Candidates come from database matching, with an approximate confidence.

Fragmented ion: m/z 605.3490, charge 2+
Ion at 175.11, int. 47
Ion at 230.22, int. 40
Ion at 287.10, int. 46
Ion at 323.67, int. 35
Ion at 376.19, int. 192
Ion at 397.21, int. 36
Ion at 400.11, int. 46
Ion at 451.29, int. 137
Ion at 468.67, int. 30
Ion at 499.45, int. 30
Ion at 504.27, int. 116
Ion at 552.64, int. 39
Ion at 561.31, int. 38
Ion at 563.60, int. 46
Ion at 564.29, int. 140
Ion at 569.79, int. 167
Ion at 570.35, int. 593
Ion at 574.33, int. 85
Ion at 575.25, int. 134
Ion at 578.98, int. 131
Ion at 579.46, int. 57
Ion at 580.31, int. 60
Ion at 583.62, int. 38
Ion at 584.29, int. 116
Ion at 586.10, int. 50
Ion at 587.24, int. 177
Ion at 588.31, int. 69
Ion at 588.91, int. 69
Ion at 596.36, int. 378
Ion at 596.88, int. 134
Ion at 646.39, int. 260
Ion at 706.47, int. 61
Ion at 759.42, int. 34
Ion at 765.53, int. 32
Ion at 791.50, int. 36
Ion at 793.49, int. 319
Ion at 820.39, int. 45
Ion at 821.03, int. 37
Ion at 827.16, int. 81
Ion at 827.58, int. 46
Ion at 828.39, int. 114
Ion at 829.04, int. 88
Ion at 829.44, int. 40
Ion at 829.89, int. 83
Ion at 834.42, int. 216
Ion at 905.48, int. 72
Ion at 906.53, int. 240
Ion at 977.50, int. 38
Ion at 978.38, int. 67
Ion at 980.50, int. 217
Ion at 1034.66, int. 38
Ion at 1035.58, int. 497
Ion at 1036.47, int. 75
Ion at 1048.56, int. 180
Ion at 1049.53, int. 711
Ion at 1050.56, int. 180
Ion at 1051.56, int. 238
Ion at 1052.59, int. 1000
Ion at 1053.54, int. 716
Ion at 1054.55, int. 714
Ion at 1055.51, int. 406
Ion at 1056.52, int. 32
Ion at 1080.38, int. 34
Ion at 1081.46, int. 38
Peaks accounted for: 175.11 = y1+; 564.29 = y4+; 706.47 = y6+; 834.42 = y7+; 376.19 = b1+; 504.27 = b2+; 575.25 = b3+; 646.39 = b4+; 793.49 = b5+; 906.53 = b6+; 1035.58 = b7+; 287.10 = y2-NH3+; 400.11 = y3-NH3+; 765.53 = a5+; 596.36 = precursor-H2O++; 1036.47 = b7+ iso1
Candidate peptides:
  [+304.2071]-AQAAFLER - near certain, 99%
Precursor error: -0.3 ppm
Matched intensity: 27%
Source protein: Membrane protein insertase YidC (KY5_4060c, A0A291QBY2)
Position in protein: 265-272
Taxon: Streptomyces formicae

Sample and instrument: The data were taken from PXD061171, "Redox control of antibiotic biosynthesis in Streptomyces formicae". In terms of species, the sample is from Streptomyces formicae. Conditions of this sample: material: whole-cell biomass; medium: SFM agar; time: 5 days growth. enzyme=trypsin. Spectra from Orbitrap Eclipse, fragmentation method CID. Fragment m/z values are accurate only to about 0.5.